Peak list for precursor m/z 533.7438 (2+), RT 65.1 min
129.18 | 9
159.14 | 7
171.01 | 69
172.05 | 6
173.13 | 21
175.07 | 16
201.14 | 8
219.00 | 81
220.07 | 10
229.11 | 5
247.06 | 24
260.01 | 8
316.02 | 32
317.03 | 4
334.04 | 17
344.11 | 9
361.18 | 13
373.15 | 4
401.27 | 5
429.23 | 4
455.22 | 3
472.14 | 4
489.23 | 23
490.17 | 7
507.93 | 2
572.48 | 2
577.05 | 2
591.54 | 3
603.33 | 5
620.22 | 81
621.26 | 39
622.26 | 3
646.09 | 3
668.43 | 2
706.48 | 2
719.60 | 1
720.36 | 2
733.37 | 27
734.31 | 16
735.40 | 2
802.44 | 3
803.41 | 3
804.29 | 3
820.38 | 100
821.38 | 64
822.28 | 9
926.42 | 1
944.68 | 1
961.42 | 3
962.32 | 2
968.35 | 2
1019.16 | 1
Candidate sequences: {"DMSIMQWR": 0.99}
Chemical formula: C45H71N13O13S2
Calculated monoisotopic mass: 1065.4736 Da
Explained intensity: 75%
Backbone bonds with an ion: 6 of 7
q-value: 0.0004
Observed mass: 1065.473 Da
Order taken from the database: D1-M2
Peaks accounted for: imm. W 159.14; y1 175.07; a2 219.00; b2-H2O 229.11; b2 247.06; b3-H2O 316.02; b3 334.04; y2-NH3 344.11; y2 361.18; b4-H2O 429.23; y3-NH3 472.14; y3 489.23; y3 isotope 490.17; y4-NH3 603.33; y4 620.22; y4 isotope 621.26; y5 733.37; y5 isotope 734.31; y6-H2O 802.44; y6 820.38; y6 isotope 821.38

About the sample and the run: Organism: Xenopus laevis. The digesting enzyme was trypsin. Spectra were acquired by HCD fragmentation; the instrument was Orbitrap Fusion. Low-resolution MS/MS; allow 0.5 m/z on fragment masses.